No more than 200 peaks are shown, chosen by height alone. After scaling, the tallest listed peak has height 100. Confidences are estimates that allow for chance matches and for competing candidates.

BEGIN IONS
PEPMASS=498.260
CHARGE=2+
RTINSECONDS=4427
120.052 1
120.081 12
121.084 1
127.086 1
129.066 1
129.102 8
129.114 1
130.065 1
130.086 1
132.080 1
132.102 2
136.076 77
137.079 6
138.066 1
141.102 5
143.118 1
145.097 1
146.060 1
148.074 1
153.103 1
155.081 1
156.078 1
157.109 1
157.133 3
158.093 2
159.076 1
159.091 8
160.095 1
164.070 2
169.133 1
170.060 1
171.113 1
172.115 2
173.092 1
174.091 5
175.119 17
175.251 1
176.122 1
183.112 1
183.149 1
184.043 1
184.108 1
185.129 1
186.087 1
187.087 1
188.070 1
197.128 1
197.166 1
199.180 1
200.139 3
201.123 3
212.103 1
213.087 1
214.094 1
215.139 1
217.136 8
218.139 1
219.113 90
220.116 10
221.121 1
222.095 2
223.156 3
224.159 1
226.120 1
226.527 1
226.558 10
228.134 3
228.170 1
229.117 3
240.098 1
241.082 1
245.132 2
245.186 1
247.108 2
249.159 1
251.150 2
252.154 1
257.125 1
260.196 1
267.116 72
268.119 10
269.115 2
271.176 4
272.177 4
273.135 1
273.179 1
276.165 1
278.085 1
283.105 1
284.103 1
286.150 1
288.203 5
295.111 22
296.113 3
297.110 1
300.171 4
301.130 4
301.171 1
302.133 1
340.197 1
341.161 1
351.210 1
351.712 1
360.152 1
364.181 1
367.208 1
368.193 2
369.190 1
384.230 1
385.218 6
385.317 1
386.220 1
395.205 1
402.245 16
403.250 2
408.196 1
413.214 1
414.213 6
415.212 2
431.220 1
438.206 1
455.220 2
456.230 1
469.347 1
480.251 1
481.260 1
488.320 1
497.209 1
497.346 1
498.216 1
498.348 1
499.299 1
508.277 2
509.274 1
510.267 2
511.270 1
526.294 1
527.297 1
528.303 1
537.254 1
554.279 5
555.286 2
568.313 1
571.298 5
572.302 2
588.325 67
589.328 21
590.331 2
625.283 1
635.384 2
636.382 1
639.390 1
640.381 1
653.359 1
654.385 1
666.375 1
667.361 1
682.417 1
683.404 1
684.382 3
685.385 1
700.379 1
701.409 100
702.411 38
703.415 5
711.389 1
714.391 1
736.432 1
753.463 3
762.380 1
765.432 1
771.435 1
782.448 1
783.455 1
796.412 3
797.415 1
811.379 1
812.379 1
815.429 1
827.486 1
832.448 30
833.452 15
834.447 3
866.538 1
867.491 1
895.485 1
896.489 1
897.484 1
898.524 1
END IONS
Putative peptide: YMIWNLR [near certain]
Formula: C47H70N12O10S; Monoisotopic mass: 994.5059 Da; Bond coverage: 6 of 6
Identified fragments:
701.41,y5+
136.08,immonium Y
267.12,a2+
588.33,y4+
702.41,y5+ iso1
832.45,y6+
295.11,b2+
589.33,y4+ iso1
175.12,y1+
402.25,y3+
833.45,y6+ iso1
268.12,a2+ iso1
217.14,MI-CO internal
159.09,immonium W
385.22,y3-NH3+
414.21,IWN internal
137.08,immonium Y iso1
571.30,y4-NH3+
703.42,y5+ iso2
288.20,y2+
300.17,IW internal
272.18,IW-CO internal
301.13,WN internal
271.18,y2-NH3+
684.38,y5-NH3+
228.13,NL internal
200.14,NL-CO internal
296.11,b2+ iso1
158.09,y1-NH3+
403.25,y3+ iso1
590.33,y4+ iso2
245.13,MI internal
572.30,y4-NH3+ iso1
415.21,IWN internal iso1
386.22,y3-NH3+ iso1
685.39,y5-NH3+ iso1
527.30,IWNL internal
176.12,y1+ iso1
218.14,MI-CO internal iso1
157.11,y1-H2O+
273.18,IW-CO internal iso1
408.20,b3+
160.10,immonium W iso1
351.21,y5++
286.15,y4-NH3++
302.13,WN internal iso1
815.43,y6-NH3+
528.30,IWNL internal iso1
351.71,y5++ iso1
273.14,WN-CO internal
129.11,immonium R

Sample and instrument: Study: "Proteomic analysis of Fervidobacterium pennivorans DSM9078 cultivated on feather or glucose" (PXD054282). Sample from Fervidobacterium pennivorans DSM 9078. Conditions of this sample: strain: DSM 9078; genome: CP003260. Proteins were digested with trypsin. Instrument = Orbitrap Exploris 480.